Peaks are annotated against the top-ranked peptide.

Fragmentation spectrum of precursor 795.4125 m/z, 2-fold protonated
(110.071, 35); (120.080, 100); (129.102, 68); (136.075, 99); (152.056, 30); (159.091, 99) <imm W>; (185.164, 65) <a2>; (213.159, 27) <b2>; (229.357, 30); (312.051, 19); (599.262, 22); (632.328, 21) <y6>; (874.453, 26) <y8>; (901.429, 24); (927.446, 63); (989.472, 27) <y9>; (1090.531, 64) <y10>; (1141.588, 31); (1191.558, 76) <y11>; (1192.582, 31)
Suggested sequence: VIWTTDLEIEGSAR
Conf.: good, 90%
PTMs: none
Calculated monoisotopic mass: 1588.8097 Da
From protein: Outer membrane protein assembly factor BamB (bamB, Q9KTW8)
Position in protein: 89-102
Organism: Vibrio cholerae

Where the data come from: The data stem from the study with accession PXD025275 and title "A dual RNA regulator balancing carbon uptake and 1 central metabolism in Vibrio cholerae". The sample was obtained from Vibrio cholerae O1 biovar El Tor str. N16961. Experimental condition: material: cell lysate immunoprecipitate; genotype: wild type with empty vector control; treatment: anti-FLAG pull-down; medium: LB; time: mid-log phase. The sample was digested using trypsin. Instrument = Q Exactive Plus; fragmentation = HCD.